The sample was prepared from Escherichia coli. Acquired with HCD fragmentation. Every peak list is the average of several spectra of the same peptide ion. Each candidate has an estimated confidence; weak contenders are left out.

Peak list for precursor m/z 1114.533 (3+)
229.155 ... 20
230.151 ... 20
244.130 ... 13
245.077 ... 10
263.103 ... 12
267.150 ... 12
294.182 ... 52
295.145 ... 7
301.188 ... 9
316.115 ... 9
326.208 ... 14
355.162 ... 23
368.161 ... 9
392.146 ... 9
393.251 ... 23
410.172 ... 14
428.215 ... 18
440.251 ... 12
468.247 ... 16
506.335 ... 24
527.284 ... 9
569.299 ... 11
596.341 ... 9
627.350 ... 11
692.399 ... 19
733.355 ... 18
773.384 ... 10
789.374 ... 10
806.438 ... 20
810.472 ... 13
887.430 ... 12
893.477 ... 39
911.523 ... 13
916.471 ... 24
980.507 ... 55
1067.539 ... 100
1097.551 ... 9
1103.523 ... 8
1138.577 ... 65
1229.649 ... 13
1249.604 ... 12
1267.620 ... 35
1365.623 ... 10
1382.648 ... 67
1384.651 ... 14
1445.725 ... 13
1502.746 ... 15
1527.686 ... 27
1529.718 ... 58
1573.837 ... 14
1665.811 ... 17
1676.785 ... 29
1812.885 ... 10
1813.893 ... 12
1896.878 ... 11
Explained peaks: 294.18 (y2) | 393.25 (y3) | 506.34 (y4) | 692.40 (y6) | 806.44 (y7) | 893.48 (y8) | 980.51 (y9) | 1067.54 (y10) | 1138.58 (y11) | 1267.62 (y12) | 1382.65 (y13) | 1529.72 (y14) | 1676.79 (y15) | 1896.88 (y17) | 810.47 (b7) | 911.52 (b8) | 1229.65 (b11) | 1445.73 (b13) | 1502.75 (b14) | 1665.81 (b15) | 1812.89 (b16) | 1249.60 (y12-H2O) | 1365.62 (y13-NH3) | 326.21 (b3-NH3) | 230.15 (internal TK) | 245.08 (internal DE) | 263.10 (internal FD) | 267.15 (internal FF-CO) | 295.15 (internal FF) | 316.12 (internal DEA) | 355.16 (internal PEQ) | 368.16 (internal GYF) | 392.15 (internal FDE) | 410.17 (internal FFD) | 468.25 (internal PEQL) | 569.30 (internal PEQLT) | 1813.89 (b16 M+1)
Call: LTKPEQLTGFNSEGYFFDEASSSNGELVFK, very high
Chemical formula: C151H221N35O51
Share of listed intensity explained: 78%
Backbone bonds with an ion: 18 of 29
Order taken from the database: L1-L7, G9-N11, S12-E13, G25-E26, F29-K30